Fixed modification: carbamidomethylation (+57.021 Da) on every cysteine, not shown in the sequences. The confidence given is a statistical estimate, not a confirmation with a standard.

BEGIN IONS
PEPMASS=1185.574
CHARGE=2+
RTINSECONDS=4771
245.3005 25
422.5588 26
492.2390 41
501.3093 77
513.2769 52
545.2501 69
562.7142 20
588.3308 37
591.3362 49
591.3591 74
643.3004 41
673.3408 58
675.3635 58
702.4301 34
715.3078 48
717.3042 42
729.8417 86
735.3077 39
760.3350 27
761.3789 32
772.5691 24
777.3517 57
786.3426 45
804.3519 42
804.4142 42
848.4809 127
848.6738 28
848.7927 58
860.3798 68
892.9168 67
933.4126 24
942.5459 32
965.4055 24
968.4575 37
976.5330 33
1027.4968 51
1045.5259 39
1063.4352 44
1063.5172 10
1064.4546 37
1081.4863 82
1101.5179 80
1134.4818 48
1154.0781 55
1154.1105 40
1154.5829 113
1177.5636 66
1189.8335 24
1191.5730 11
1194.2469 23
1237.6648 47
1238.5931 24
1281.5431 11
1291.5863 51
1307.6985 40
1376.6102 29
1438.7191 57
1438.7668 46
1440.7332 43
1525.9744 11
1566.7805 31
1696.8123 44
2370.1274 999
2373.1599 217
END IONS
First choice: VAM[Oxidation]QDATAQMAM[Oxidation]LQFISSGLPK
Match confidence: 90%
Could also be: none
Theoretical neutral mass: 2369.1429 Da; Backbone bonds with an ion: 9 of 21; Species: Bos taurus
Peak annotations: 501.3093 (y5), 588.3308 (y6), 848.4809 (y8), 976.5330 (y9), 1307.6985 (y12), 1438.7668 (y13), 1566.7805 (y14), 804.3519 (b8), 1063.4352 (b10), 1134.4818 (b11), 1281.5431 (b12), 715.3078 (b7-18), 786.3426 (b8-18), 1376.6102 (b13-18), 2370.1274 (precursor)

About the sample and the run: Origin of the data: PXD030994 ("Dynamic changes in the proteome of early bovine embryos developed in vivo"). The sample originates from Bos taurus. Digestion: trypsin. The peptides were measured on timsTOF Pro.